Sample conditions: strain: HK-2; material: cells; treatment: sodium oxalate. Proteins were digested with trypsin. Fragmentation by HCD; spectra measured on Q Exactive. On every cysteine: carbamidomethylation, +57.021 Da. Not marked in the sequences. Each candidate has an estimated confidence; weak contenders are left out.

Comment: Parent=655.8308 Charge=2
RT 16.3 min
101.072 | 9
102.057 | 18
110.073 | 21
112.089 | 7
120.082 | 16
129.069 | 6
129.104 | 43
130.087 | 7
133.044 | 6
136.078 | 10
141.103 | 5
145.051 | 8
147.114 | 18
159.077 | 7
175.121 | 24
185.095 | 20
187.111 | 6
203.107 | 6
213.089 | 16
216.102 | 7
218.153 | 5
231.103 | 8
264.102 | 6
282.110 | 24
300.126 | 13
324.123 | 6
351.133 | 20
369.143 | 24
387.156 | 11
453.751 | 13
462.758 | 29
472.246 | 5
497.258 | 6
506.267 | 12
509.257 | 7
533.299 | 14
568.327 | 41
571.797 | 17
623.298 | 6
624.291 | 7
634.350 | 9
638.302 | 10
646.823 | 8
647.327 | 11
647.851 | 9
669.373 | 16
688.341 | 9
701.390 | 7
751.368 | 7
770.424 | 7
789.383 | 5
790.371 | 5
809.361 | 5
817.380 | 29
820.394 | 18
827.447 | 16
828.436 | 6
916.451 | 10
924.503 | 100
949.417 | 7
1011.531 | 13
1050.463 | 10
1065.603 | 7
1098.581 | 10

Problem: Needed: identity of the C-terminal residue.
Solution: Arginine, symbol R.

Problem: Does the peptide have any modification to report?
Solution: Nope.

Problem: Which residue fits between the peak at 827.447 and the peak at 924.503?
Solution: The residue matching the gap of 97.056 is proline (P), residue mass 97.053.

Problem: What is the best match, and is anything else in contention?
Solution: DPSSPGTTPPQAR, probability 99%

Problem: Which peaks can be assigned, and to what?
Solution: 924.503 (y9) | 568.327 (y5) | 462.758 (y9^2+) | 282.110 (b3-H2O) | 369.143 (b4-H2O) | 175.121 (y1) | 185.095 (a2) | 827.447 (y8) | 213.089 (b2) | 669.373 (y6) | 1011.531 (y10) | 453.751 (y9-H2O^2+) | 300.126 (b3) | 506.267 (y10^2+) | 647.327 (prec-H2O^2+ M+1) | 387.156 (b4) | 1098.581 (y11) | 101.072 (immonium Q) | 646.823 (prec-H2O^2+) | 112.089 (immonium R-NH3) | 770.424 (y7) | 159.077 (int(GT)) | 203.107 (int(TT)) | 497.258 (y10-H2O^2+)